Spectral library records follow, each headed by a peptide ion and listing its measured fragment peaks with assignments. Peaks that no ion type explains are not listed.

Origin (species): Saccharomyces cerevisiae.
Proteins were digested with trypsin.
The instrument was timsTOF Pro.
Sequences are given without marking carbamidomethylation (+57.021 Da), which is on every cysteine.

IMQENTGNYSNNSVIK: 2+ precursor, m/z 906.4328
245.136 226 [b2]
373.189 330 [b3]
446.295 338 [y4]
502.233 545 [b4]
616.274 222 [b5]
674.376 251 [y6]
689.326 147 [a6]
699.303 472 [b6-H2O]
717.314 338 [b6]
761.414 1087 [y7]
774.341 374 [b7]
841.370 110 [y15-NH3(2+)]
888.400 485 [b8]
924.470 161 [y8]
1095.553 298 [y10]
1120.465 120 [b10-H2O]
1196.595 247 [y11]
1549.701 618 [y14-H2O]
1567.729 1763 [y14]
1698.778 719 [y15]
1811.854 10000 [p]
Reliability: firm

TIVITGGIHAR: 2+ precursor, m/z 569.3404
215.138 881 [b2]
216.095 321 [TGG internal]
246.152 176 [y2]
296.196 141 [b3-H2O]
314.207 2930 [b3]
356.200 601 [y7(2+)]
366.191 383 [y3-NH3]
383.215 512 [y3]
403.740 354 [y8-H2O(2+)]
409.277 147 [b4-H2O]
427.288 388 [b4]
453.268 360 [y9-H2O(2+)]
496.296 120 [y4]
518.812 257 [y10(2+)]
553.318 721 [y5]
560.329 110 [p-H2O(2+)]
593.311 218 [y6-NH3]
610.339 5845 [y6]
624.362 155 [b7-H2O]
642.379 249 [b7]
693.362 205 [y7-H2O]
694.359 700 [y7-NH3]
711.386 10000 [y7]
824.472 5737 [y8]
906.521 172 [y9-NH3]
923.539 6509 [y9]
963.553 110 [b10]
1036.610 139 [y10]
Reliability: firm